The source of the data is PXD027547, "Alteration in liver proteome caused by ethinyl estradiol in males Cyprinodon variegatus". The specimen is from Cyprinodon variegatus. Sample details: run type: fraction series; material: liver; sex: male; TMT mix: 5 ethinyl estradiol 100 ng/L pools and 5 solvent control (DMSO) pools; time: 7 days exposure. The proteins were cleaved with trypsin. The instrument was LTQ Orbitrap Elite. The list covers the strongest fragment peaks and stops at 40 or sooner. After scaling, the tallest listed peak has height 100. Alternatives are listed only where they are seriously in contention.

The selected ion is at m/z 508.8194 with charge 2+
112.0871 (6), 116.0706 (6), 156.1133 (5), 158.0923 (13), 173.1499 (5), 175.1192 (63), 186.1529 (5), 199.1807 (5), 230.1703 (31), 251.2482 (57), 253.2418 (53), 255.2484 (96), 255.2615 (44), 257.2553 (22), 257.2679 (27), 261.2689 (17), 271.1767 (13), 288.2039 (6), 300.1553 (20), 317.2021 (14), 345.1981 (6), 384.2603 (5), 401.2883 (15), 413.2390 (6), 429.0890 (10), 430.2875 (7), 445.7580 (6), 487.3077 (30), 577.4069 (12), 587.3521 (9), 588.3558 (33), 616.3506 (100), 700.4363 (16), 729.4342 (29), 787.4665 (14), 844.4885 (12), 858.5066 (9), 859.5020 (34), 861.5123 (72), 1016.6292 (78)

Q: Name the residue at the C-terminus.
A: That is arginine (R).

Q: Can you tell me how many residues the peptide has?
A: The peptide has 7 residues.

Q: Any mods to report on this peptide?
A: Yes. What should be reported: a TMT 6/10/11-plex tag on the N-terminus.

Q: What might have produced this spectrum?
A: {"(tmt)-SLGELLR": 0.98}

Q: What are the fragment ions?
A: 112.0871 is imm(R-NH3) | 158.0923 is y1-NH3 | 175.1192 is y1 | 230.1703 is cleaved tag | 271.1767 is y2-NH3 | 288.2039 is y2 | 300.1553 is internal-LGE | 317.2021 is b1 | 384.2603 is y3-NH3 | 401.2883 is y3 | 413.2390 is internal-LGEL | 430.2875 is b2 | 487.3077 is b3 | 587.3521 is y5 | 588.3558 is a4 | 616.3506 is b4 | 700.4363 is y6 | 729.4342 is b5 | 1016.6292 is p

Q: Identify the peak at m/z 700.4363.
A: The ion observed at m/z 700.4363 is y6. It represents the last 6 residues (LGELLR), charge 1+.

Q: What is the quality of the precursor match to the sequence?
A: Theoretical m/z = 508.8187, thus error = +1.3 ppm.

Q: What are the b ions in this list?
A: b1, b2, b3, b4 and b5.